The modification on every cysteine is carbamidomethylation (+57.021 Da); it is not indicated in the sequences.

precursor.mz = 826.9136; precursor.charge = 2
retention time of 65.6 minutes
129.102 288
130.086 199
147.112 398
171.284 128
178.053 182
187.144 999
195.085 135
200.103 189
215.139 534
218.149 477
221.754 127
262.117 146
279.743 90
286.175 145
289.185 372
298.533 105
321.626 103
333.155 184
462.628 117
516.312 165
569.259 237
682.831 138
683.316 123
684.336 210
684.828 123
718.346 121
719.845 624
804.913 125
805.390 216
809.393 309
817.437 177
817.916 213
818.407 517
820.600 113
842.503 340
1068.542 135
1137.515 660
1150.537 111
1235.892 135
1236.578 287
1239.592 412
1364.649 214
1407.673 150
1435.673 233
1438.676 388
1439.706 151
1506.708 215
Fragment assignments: 147.112 = y1, 218.149 = y2, 289.185 = y3, 516.312 = y5, 1239.592 = y12, 1438.676 = y14, 719.845 = y14++, 215.139 = b2, 286.175 = b3, 1137.515 = b11, 1236.578 = b12, 1364.649 = b13, 1435.673 = b14, 1506.708 = b15, 129.102 = y1-H2O, 130.086 = y1-NH3, 187.144 = a2, 1407.673 = a14, 817.916 = parent-H2O++, 818.407 = parent-NH3++, 200.103 = internal AQ
Possible identities:
- TIAQGNLSNTDVQAAK, carrying a sodium ion in place of a proton (+21.982 Da) at an undetermined site (0.90)
Protein match: Cytochrome b-c1 complex subunit 2, mitochondrial (UQCRC2, P22695)
Organism: Homo sapiens
Observed mass: 1651.813 Da

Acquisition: Species in the dataset: Homo sapiens and Mus musculus. The peptides result from digestion with trypsin. The measurements were made on Q Exactive.